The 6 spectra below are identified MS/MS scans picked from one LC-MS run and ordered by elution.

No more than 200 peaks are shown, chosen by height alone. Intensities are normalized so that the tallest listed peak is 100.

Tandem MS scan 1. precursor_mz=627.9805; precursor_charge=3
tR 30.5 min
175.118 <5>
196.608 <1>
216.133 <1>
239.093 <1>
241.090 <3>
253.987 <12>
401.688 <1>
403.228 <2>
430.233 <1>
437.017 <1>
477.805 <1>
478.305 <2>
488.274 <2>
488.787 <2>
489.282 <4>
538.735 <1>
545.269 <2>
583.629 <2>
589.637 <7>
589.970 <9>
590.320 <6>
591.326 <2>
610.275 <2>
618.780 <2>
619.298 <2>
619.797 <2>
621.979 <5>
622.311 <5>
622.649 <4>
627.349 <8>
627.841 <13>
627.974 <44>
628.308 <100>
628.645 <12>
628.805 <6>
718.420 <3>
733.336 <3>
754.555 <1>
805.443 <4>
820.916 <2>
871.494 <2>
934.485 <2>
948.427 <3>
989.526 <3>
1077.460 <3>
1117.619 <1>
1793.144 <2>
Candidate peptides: {"DSRVSTSSQESKTTNVR": "99%"}
Elemental formula: C73H128N26O32
Explained intensity: 32%
Cleavages seen: 8 of 16
Order taken from the database: D1-S5, T6-S7, S8-Q9, T14-V16
Peaks accounted for:
ion	m/z
precursor^3	627.974
y5	590.320
y1	175.118
precursor-H2O^3 iso1	622.311
precursor-H2O^3	621.979
y7	805.443
precursor-H2O^3 iso2	622.649
y4	489.282
b7	733.336
b9	948.427
b10	1077.460
y6	718.420
y8	934.485
y7^2	403.228
y5 iso1	591.326
b5	545.269
b8-H2O^2	401.688

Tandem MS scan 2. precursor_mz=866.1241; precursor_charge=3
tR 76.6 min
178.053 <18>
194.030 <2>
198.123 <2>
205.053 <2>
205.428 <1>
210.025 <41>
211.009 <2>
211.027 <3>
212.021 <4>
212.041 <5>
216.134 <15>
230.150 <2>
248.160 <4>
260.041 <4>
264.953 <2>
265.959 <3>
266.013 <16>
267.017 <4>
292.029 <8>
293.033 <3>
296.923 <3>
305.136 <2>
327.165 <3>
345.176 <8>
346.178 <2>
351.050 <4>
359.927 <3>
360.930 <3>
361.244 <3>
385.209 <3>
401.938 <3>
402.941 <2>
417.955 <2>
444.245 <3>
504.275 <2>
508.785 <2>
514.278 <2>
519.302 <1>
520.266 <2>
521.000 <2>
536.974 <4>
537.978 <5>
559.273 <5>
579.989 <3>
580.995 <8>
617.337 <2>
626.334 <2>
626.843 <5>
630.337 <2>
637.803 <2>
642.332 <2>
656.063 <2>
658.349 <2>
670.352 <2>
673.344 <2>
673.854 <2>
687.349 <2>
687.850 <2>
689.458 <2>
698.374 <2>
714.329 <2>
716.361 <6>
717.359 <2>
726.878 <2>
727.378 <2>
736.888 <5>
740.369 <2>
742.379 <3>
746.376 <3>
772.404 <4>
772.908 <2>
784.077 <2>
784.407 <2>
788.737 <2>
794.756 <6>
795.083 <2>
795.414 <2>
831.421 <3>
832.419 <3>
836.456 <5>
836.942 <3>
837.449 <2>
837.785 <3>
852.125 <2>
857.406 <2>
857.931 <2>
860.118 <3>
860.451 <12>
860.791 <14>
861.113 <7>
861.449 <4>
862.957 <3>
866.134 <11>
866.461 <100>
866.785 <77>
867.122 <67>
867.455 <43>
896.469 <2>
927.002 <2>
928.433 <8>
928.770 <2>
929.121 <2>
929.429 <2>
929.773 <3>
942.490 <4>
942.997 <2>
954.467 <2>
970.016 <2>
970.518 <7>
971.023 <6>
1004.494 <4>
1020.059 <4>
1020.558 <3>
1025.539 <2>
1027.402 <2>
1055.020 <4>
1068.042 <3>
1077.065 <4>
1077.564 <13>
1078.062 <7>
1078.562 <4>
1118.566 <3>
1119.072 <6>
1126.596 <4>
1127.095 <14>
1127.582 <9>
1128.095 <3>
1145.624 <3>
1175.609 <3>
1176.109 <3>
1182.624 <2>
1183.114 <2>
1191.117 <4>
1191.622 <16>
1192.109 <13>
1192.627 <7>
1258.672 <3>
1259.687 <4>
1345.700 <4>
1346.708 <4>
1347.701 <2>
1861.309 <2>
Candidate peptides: {"SKEVDVSKQLHSGGPENDVTKITK": "99%"}
Elemental formula: C110H186N32O40
Explained intensity: 16%
Cleavages seen: 12 of 23
Order taken from the database: S1-K2, S7-H11, P15-D18, V19-K21, T23-K24
Peaks accounted for:
ion	m/z
b2	216.134
precursor-NH3^3 iso1	860.791
precursor-NH3^3	860.451
y10-NH3	1127.582
b3	345.176
b21^2 iso1	1119.072
b5	559.273
y13 iso1	1346.708
y2	248.160
y13	1345.700
y21^2	1126.596
y20^2	1077.065
y22^2	1191.117
b16-NH3^2	831.421
b4	444.245
y3	361.244
y12	1258.672
precursor-H2O^3	860.118
b3-H2O	327.165
b21^2	1118.566
y2-H2O	230.150
b18^2	954.467
b11^2	626.334
b14^2 iso1	727.378
b3 iso1	346.178
b14^2	726.878
y13^2	673.344
b2-H2O	198.123
y13 iso2	1347.701
b6	658.349
y18^2	970.016
b11-H2O^2	617.337
b13^2	698.374
y6	689.458

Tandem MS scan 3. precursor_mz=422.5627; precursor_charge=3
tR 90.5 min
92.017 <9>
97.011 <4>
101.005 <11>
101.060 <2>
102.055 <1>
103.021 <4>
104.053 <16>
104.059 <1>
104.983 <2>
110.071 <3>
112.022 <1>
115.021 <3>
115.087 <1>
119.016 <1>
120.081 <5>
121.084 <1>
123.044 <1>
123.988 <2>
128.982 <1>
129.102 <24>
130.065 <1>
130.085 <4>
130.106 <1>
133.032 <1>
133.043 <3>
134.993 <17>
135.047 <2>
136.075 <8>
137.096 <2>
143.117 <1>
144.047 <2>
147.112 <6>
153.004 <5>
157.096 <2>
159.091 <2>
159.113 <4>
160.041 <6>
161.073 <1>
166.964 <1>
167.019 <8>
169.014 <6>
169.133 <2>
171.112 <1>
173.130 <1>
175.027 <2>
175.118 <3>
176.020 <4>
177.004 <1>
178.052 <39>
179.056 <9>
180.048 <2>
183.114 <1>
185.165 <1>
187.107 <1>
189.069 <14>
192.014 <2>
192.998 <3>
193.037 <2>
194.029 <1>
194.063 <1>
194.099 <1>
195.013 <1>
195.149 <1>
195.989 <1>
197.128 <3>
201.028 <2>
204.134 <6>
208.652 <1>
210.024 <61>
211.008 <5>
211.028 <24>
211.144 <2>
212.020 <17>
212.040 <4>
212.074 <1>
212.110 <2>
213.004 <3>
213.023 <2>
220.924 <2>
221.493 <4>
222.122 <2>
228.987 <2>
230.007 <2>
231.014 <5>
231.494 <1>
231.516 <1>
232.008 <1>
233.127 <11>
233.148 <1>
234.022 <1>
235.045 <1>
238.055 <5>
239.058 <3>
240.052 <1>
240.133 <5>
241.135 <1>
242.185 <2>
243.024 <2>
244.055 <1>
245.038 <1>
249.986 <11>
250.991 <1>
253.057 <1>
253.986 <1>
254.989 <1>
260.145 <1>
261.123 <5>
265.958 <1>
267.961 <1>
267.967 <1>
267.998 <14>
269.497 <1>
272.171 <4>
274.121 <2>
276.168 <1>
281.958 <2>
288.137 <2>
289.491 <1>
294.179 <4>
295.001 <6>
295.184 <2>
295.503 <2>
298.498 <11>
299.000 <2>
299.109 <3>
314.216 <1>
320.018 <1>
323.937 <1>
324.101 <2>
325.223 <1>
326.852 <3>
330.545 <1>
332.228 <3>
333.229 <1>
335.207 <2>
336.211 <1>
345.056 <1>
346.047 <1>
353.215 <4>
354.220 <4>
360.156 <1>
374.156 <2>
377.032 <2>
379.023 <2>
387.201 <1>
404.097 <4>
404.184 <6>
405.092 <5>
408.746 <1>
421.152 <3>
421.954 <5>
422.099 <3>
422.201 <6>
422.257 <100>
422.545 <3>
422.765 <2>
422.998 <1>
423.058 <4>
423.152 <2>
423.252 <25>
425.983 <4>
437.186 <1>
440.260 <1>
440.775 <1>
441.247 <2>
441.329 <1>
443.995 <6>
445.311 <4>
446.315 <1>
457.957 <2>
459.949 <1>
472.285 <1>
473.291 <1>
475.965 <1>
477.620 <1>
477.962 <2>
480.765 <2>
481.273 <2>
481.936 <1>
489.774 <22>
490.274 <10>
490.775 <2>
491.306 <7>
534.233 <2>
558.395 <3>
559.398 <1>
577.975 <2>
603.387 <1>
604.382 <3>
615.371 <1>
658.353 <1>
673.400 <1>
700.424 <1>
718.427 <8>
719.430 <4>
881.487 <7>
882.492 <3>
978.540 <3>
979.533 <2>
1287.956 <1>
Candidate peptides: {"MGVPYC(cam)IIKGK": "99%"}
Elemental formula: C57H96N14O14S2
Explained intensity: 19%
Cleavages seen: 9 of 10
Order taken from the database: M1-G2
Peaks accounted for:
ion	m/z
y1-H2O	129.102
y8^2	489.774
immonium M	104.053
b2	189.069
y8^2 iso1	490.274
immonium Y	136.075
y6	718.427
y7	881.487
y2	204.134
y1	147.112
y1-NH3	130.085
y4	445.311
y6 iso1	719.430
y8	978.540
y3	332.228
y5	558.395
immonium C(cam)	133.043
y7 iso1	882.492
y8^3	326.852
b3	288.137
y8^2 iso2	490.775
y7^2	441.247
y1-H2O iso1	130.106
a2	161.073
y4 iso1	446.315
y5 iso1	559.398
y3-H2O	314.216
a3	260.145
y3 iso1	333.229
y2-NH3	187.107

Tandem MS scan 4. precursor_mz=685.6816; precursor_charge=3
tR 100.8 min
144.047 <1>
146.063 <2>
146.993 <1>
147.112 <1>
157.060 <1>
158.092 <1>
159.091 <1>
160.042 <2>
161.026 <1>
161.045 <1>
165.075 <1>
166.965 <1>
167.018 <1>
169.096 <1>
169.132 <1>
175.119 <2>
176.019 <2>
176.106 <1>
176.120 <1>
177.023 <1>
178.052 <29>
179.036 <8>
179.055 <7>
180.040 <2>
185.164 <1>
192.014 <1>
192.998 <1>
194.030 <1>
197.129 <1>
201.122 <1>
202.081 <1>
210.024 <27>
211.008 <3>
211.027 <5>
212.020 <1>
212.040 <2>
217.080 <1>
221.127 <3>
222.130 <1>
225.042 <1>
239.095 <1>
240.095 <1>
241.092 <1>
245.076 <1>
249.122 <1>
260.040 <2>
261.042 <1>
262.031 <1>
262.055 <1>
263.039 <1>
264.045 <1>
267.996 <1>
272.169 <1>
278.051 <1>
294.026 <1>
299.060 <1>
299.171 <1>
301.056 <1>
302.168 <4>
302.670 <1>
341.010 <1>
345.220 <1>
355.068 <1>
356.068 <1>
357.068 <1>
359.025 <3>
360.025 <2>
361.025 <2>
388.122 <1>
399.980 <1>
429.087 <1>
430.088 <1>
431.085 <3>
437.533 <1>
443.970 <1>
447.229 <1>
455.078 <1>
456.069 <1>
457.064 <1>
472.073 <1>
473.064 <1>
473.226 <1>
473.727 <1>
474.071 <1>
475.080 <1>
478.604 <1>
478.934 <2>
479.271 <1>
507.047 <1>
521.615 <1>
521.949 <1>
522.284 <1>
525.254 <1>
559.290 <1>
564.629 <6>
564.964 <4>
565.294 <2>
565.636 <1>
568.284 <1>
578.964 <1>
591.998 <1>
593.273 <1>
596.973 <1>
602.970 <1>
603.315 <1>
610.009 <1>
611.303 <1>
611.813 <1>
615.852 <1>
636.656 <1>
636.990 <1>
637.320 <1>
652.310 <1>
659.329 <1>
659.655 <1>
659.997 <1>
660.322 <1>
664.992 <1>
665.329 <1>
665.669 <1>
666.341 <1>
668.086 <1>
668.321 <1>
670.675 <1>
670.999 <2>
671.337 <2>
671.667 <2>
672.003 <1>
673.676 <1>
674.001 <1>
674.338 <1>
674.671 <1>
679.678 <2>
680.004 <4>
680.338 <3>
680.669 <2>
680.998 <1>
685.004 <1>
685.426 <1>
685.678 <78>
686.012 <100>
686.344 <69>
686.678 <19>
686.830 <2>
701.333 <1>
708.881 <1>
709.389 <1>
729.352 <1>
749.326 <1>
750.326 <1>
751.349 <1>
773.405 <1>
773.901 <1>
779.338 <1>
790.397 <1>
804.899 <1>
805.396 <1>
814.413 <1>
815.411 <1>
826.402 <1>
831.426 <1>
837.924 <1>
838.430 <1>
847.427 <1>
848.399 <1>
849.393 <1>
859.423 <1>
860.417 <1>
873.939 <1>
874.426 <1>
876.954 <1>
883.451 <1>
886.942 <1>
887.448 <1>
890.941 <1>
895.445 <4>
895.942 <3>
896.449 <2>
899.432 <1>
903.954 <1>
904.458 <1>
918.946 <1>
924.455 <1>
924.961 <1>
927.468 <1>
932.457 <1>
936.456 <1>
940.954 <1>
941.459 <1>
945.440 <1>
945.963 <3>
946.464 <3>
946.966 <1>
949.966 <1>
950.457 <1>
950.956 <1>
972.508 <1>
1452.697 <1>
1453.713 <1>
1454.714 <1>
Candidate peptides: {"FTDEESRVFLLDRGNTR": "90%"}
Elemental formula: C88H139N27O30
Explained intensity: 63%
Cleavages seen: 6 of 16
Order taken from the database: E4-D12, G14-T16
Peaks accounted for:
ion	m/z
precursor^3 iso1	686.012
precursor^3	685.678
precursor^3 iso2	686.344
precursor^3 iso3	686.678
y14^3	564.629
y5^2	302.168
y15-NH3^2	895.445
y14^3 iso1	564.964
precursor-NH3^3	680.004
y15-NH3^2 iso1	895.942
precursor-NH3^3 iso1	680.338
y16-NH3^2 iso1	946.464
a2	221.127
y16-NH3^2	945.963
y1	175.119
precursor-H2O^3	679.678
y14^3 iso2	565.294
precursor-NH3^3 iso2	680.669
y15-NH3^2 iso2	896.449
y16-NH3^2 iso2	946.966
y14-NH3^2	837.924
b12	1452.697
b2	249.122
y13-NH3^2	773.405
y4	447.229
y5^2 iso1	302.670
y14-NH3^2 iso1	838.430
y6-NH3	701.333
y16^3 iso1	636.990
y12-NH3^2	708.881
y13-NH3^2 iso1	773.901
y12-NH3^2 iso1	709.389
y7-NH3	814.413
y15^2 iso1	904.458
y15^3	602.970
y16^3	636.656
b16^2 iso1	941.459
b16^2	940.954
b13^2 iso1	805.396
precursor-NH3^3 iso3	680.998
a2 iso1	222.130
y15^2	903.954
b13^2	804.899
y1-NH3	158.092
y16^3 iso2	637.320
y7-NH3 iso1	815.411
y1 iso1	176.120

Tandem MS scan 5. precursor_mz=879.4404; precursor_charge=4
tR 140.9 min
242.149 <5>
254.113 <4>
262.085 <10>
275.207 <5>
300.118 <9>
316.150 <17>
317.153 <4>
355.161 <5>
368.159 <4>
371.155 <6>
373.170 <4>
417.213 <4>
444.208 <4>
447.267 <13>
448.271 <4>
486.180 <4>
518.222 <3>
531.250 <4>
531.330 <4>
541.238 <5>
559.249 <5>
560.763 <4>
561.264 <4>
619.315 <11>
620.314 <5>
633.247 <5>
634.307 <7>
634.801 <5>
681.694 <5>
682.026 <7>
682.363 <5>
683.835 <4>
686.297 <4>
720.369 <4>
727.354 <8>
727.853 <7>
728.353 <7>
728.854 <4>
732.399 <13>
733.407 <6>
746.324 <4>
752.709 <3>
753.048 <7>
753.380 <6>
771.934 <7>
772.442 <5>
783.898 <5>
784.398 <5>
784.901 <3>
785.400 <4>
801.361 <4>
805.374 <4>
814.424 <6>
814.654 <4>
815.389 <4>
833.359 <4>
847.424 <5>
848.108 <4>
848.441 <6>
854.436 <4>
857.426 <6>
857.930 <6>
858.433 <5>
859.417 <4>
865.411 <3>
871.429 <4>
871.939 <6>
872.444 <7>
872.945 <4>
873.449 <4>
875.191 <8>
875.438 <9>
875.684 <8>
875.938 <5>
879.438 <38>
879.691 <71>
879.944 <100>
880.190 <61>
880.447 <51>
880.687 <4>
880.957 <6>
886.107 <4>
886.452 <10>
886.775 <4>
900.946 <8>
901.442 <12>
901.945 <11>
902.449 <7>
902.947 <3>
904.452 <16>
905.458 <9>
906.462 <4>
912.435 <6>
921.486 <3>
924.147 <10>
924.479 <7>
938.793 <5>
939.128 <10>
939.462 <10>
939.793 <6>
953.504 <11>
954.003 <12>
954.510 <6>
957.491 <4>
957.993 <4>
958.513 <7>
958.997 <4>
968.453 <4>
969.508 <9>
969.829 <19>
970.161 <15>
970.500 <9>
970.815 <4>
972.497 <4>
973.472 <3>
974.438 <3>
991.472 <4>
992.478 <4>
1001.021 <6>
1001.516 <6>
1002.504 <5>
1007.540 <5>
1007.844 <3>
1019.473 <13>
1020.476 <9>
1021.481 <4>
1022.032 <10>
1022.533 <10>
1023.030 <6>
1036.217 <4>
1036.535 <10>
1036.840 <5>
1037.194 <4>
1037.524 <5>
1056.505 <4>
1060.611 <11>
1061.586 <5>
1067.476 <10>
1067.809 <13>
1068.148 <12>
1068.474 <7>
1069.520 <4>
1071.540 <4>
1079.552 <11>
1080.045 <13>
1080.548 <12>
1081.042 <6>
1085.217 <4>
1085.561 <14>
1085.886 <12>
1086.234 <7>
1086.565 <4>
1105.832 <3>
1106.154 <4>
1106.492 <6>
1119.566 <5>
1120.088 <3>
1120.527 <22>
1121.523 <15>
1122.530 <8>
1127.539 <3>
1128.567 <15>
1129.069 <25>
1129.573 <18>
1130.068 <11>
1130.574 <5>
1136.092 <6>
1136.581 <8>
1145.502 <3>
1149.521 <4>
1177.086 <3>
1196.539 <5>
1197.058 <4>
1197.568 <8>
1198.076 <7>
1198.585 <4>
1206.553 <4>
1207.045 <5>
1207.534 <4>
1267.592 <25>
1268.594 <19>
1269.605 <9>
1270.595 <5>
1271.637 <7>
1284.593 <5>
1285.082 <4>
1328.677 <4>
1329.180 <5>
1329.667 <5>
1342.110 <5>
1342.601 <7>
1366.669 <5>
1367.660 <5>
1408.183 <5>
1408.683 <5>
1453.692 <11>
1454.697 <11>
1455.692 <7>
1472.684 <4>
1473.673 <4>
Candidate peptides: {"TC(cam)FSLHLDGNVLDHFSELRSVEGLQEGSVLR": "90%"}
Elemental formula: C152H240N44O50S
Explained intensity: 32%
Cleavages seen: 14 of 30
Order taken from the database: T1-C2, S4-L5, G9-N10, F15-E17, L18-E22, G23-E26, G27-R31
Peaks accounted for:
ion	m/z
precursor^4 iso2	879.944
precursor^4 iso1	879.691
precursor^4 iso3	880.190
precursor^4	879.438
y19^2 iso1	1080.045
y19^2 iso2	1080.548
y17^2 iso1	954.003
y17^2	953.504
y19^2	1079.552
b13-H2O	1454.697
y18^2 iso1	1022.533
y18^2	1022.032
b2	262.085
y26^3	969.508
precursor-NH3^4 iso1	875.438
precursor-NH3^4 iso2	875.684
precursor-NH3^4	875.191
b13-H2O iso1	1455.692
y18^3 iso1	682.026
y14^2	771.934
y9	958.513
y17^2 iso2	954.510
y19^2 iso3	1081.042
y18^2 iso2	1023.030
y20^2	1136.092
y24^2 iso1	1329.180
precursor-NH3^4 iso3	875.938
y18^3	681.694
y14^2 iso1	772.442
y18^3 iso2	682.363
y24^2	1328.677
b13	1472.684
y29^3	1085.217
y5	531.330
b6	746.324
b7	859.417
y28^3	1036.217
b14^2	805.374
y24^3	886.107
b10	1145.502
b8	974.438

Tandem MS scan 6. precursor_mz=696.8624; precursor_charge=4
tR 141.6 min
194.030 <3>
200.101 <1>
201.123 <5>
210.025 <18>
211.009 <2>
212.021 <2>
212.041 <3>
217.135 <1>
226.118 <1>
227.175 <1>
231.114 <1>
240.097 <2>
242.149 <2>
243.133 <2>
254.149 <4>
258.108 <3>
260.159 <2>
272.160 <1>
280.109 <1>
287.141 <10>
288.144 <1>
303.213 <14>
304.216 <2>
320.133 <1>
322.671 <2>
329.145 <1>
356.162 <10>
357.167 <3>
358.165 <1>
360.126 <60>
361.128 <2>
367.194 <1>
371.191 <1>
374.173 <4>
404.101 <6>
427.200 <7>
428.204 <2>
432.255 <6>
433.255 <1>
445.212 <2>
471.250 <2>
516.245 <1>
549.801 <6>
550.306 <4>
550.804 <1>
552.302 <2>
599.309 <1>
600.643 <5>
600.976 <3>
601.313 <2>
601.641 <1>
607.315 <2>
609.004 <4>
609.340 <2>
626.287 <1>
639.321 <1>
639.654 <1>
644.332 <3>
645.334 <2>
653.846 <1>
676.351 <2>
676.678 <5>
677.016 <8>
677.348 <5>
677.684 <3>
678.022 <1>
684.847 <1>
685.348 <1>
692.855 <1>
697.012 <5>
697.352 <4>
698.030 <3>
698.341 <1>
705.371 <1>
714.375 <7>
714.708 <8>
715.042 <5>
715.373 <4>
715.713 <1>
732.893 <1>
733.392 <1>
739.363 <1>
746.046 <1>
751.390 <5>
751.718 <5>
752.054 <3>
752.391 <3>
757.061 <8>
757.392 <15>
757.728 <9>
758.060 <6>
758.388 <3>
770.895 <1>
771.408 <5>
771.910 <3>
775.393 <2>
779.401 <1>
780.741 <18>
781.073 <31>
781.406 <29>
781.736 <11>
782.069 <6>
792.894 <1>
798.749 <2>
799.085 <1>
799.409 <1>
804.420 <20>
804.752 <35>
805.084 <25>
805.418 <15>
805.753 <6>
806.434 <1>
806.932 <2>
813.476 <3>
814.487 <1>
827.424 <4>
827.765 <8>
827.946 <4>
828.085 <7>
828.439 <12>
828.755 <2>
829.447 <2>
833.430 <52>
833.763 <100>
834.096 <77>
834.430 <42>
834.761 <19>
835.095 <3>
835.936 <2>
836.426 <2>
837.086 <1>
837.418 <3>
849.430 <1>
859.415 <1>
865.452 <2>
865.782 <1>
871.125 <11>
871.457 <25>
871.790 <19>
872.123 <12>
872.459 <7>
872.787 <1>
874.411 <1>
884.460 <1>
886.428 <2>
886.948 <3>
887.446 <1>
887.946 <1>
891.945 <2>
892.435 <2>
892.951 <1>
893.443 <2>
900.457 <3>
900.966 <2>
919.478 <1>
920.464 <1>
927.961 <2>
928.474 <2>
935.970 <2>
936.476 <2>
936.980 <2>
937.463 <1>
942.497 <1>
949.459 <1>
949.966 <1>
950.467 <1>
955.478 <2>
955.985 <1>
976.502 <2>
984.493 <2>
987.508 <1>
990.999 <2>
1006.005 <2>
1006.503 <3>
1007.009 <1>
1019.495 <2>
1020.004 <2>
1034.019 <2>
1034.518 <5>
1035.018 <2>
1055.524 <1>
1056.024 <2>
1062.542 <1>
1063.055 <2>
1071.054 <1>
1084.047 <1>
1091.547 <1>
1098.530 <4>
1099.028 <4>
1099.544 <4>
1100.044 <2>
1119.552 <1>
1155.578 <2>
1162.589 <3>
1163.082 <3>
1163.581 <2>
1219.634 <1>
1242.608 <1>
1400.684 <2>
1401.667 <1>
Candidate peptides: {"(ac)-MISAAQLLDELMGRDRNLAPDEKR": "99%"}
Elemental formula: C116H198N36O39S2
Explained intensity: 62%
Cleavages seen: 15 of 23
Order taken from the database: Q6-L7, L8-D9, M12-R14, N17-A19, P20-D21, K23-R24
Peaks accounted for:
ion	m/z
y22^3 iso1	833.763
y22^3 iso2	834.096
y22^3	833.430
y22^3 iso3	834.430
y21^3 iso1	804.752
y20^3 iso1	781.073
y20^3 iso2	781.406
y23^3 iso1	871.457
y21^3 iso2	805.084
y21^3	804.420
y23^3 iso2	871.790
y20^3	780.741
b7	757.392
y21^3 iso3	805.418
y2	303.213
y23^3 iso3	872.123
y23^3	871.125
y20^3 iso3	781.736
b2	287.141
b3-H2O	356.162
y19^3	757.061
y17^3 iso1	677.016
b4-H2O	427.200
y3	432.255
y9^2	549.801
y15^3	600.643
y17^3	676.678
y17^3 iso2	677.348
y9^2 iso1	550.306
int. ISA-H2O	254.149
y14-NH3^2	827.424
b3	374.173
y15^3 iso1	600.976
y15^2	900.457
y17-NH3^2 iso1	1006.503
y5	644.332
b3-H2O iso1	357.167
y17^3 iso3	677.684
y10^2	607.315
y15^3 iso2	601.313
y15-NH3^2	891.945
y17-NH3^2	1006.005
y2 iso1	304.216
y15^2 iso1	900.966
y5 iso1	645.334
b4-H2O iso1	428.204
b4	445.212
y5^2	322.671
y14^2	835.936
y9^2 iso2	550.804
b6-H2O	626.287
b2 iso1	288.144
b19^2	1071.054
y8	942.497
y12-NH3^2	705.371
y16-NH3^2 iso1	949.966
y16-NH3^2	949.459
b5	516.245
y13^2	779.401
b19-NH3^2	1062.542
y16-NH3^2 iso2	950.467
y3 iso1	433.255
int. ISA	272.160
y17-NH3^2 iso2	1007.009

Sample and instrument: Organisms in this study: Homo sapiens and Mus musculus. The enzyme used for digestion was trypsin. The experiment used Q Exactive as its mass spectrometer.